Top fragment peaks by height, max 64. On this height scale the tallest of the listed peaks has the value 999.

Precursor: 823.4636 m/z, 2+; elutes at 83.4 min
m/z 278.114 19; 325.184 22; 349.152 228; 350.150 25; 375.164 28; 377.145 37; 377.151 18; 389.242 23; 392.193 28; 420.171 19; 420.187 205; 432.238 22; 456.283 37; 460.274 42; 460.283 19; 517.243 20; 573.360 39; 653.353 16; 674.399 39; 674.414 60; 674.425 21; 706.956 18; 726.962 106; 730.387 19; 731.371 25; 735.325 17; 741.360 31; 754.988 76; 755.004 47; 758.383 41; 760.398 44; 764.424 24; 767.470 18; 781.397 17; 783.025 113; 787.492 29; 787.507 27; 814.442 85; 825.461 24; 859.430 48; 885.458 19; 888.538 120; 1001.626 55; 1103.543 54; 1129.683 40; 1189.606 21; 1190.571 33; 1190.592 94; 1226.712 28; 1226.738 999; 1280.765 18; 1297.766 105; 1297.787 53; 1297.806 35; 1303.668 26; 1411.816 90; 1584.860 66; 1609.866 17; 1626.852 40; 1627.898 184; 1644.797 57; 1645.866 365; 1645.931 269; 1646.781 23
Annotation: y3 +ELK 389.242, y4 +A 460.274, y5 +L 573.360, y6 +T 674.414, y7 +L 787.492, y8 +T 888.538, y9 +L 1001.626, y10 +Q 1129.683, y11 +P 1226.738, y12 +A 1297.766, y13 +N 1411.816, b3 +AYN 349.152, b4 +A 420.187, b5 +P 517.243, b7 +QL 758.383, b8 +T 859.430, b7-NH3 741.360, a4 392.193, a7 730.387, int YN 278.114, int QLTL 456.283
Proposed sequence: AYNAPQLTLTLAELK [99%]
Modifications: none
Molecular formula: C75H124N18O23
Precursor mass error: +2.4 ppm
Intensity explained: 50%
Bonds covered: 11 of 14
Neutral mass: 1644.913 Da
Termini: one end was not made by the enzyme
Stretches of unproven order: A1-Y2, E13-K15

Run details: Peptides were generated by digestion with trypsin. The instrument was timsTOF HT.